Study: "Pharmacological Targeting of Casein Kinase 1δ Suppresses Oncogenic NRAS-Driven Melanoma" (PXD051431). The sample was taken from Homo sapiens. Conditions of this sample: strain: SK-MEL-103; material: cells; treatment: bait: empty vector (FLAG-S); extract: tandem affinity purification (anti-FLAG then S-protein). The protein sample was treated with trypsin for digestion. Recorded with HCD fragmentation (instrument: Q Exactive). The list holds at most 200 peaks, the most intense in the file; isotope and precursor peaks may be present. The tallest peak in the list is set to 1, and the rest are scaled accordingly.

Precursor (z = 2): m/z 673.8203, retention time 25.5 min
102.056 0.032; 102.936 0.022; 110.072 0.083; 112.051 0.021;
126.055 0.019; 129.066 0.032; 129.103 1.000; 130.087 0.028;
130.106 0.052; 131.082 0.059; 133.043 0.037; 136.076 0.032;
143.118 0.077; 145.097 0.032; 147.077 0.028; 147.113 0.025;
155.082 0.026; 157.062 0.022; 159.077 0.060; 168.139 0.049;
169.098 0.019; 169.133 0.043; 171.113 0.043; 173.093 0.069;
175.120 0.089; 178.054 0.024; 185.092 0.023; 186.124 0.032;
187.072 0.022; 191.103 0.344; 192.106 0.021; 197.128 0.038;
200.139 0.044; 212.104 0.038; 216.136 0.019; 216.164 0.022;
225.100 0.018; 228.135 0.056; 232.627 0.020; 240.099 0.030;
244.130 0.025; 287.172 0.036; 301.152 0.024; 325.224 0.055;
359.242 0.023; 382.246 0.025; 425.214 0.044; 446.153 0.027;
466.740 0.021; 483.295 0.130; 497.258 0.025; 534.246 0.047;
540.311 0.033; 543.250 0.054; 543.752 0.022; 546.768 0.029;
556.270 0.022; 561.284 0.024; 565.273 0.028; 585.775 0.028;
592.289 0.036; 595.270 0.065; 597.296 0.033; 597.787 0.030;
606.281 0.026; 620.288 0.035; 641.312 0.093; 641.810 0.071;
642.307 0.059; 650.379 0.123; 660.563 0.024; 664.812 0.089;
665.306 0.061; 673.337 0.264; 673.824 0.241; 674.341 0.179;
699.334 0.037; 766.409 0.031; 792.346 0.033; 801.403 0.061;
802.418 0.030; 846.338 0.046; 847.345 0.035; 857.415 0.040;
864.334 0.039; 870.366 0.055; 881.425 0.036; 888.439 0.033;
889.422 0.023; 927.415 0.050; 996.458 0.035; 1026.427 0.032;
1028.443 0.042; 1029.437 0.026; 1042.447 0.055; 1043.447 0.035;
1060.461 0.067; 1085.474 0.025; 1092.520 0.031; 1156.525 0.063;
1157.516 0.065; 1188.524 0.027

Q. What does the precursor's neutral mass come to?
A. Neutral mass = 2 × (m/z − 1.00728) = 1345.626 Da.

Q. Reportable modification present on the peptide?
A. Yes, the peptide carries oxidation on M10.

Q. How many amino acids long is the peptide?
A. A total of 14 residues.

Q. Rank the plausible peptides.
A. SAKPVGPEDM(+15.99)GATA, 99%

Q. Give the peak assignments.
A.
191.10  y_2
483.30  b_5
664.81  prec-H2O²⁺
173.09  y_2-H2O
1060.46  y_11
595.27  internal PVGPED
1156.53  b_12
159.08  b_2
131.08  a_2
1042.45  y_11-H2O
325.22  internal KPV
543.25  b_11²⁺
534.25  b_11-H2O²⁺
846.34  y_9-H2O
864.33  y_9
881.43  b_9
287.17  b_3
1043.45  y_11-H2O isotope
996.46  y_11-CH4SO
847.35  y_9-H2O isotope
620.29  b_13-H2O²⁺
540.31  b_6
102.06  imm E
766.41  b_8
585.78  y_12-H2O²⁺
1085.47  b_11
382.25  internal KPVG
244.13  y_3-H2O
301.15  y_4-H2O
543.75  b_11²⁺ isotope
192.11  y_2 isotope

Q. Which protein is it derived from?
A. E3 ubiquitin-protein ligase RNF113A (RNF113A, O15541), residues 105 to 118 (not unique: other genes encoding it, 1).

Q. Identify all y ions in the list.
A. y2, y9 and y11.

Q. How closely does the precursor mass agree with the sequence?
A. With a calculated m/z of 673.8165, the error comes to +5.7 ppm.